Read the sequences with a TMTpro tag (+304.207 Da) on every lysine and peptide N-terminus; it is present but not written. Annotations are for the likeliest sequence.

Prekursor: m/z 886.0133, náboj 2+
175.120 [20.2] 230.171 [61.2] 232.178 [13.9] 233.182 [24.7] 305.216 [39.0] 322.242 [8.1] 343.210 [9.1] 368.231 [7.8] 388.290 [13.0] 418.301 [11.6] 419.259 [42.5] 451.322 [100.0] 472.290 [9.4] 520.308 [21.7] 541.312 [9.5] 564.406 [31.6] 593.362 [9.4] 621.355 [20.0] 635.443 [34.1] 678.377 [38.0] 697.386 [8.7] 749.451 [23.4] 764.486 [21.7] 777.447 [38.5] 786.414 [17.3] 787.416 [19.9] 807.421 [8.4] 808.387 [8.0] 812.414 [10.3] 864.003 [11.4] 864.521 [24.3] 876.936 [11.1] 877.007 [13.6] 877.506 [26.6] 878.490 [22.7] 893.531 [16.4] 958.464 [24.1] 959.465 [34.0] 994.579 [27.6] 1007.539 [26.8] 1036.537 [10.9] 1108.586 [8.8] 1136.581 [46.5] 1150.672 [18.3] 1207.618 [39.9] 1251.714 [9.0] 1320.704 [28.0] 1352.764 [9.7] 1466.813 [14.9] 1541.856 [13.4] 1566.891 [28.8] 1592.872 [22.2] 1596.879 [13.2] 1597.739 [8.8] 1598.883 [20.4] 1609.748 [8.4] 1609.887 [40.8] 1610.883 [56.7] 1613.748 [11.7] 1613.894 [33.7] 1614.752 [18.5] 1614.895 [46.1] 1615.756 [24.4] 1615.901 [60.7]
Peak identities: {"451.322": "y1 +K", "564.406": "y2 +L", "635.443": "y3 +A", "764.486": "y4 +E", "893.531": "y5 +E", "994.579": "y6 +T", "1150.672": "y8 +GV", "1251.714": "y9 +T", "1352.764": "y10 +T", "419.259": "b1 +N", "520.308": "b2 +T", "621.355": "b3 +T", "678.377": "b4 +G", "777.447": "b5 +V", "878.490": "b6 +T", "1007.539": "b7 +E", "1136.581": "b8 +E", "1207.618": "b9 +A", "1320.704": "b10 +L", "593.362": "a3", "749.451": "a5", "1108.586": "a8", "877.007": "p-H2O^2", "877.506": "p-NH3^2", "305.216": "cleaved tag"}
Interpretation: NTTGVTEEALK
Estimated probability: 0.99
Modifications: only the fixed ones | Theoretical neutral mass: 1770.0020 Da | Precursor error: +5.7 ppm | Intensity explained: 47% | Bonds covered: 10 of 10 | Protein match: Spectrin alpha chain, non-erythrocytic 1 (Sptan1, P16546) | Protein positions: 2316-2326 | Neutral mass: 1770.012 Da | Residues whose order the peaks leave open: none

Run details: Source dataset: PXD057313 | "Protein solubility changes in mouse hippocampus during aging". The sample was taken from Mus musculus. Sample details: run type: fraction series; material: hippocampus; fraction: 34. Protease for the digest: trypsin. Instrument and fragmentation method: Orbitrap Exploris 480, HCD.